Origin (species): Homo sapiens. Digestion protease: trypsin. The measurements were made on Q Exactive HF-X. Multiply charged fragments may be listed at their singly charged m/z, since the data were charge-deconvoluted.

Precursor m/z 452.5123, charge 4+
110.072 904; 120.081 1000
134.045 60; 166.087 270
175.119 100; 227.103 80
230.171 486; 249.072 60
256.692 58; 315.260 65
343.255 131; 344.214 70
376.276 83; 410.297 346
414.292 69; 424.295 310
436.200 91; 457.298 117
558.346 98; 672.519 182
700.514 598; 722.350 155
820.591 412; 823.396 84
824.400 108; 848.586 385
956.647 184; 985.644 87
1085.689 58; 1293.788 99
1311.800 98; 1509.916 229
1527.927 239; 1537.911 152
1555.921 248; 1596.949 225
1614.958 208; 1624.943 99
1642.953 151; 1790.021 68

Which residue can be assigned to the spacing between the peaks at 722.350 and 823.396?
Difference 101.046, in line with threonine (T) (residue mass 101.048).

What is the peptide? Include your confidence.
(tmt)-LK(tmt)FHTSRPESF - 99%

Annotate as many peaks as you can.
* 166.087 = y1 +F
* 722.350 = y6
* 823.396 = y7 +T
* 343.255 = b1 +(tmt)-L
* 700.514 = b2 +K(tmt)
* 424.295 = b3^2+ +F
* 1085.689 = b5 +HT
* 1311.800 = b7-17
* 315.260 = a1
* 672.519 = a2
* 227.103 = PE internal
* 110.072 = H immonium
* 120.081 = F immonium
* 230.171 = cleaved tag

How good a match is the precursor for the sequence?
Since the calculated m/z is 452.5121, the error works out to +0.4 ppm.

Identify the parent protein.
Laminin subunit gamma-3 (LAMC3, Q9Y6N6), residues 135 to 145 (not unique: other genes encoding it, 1).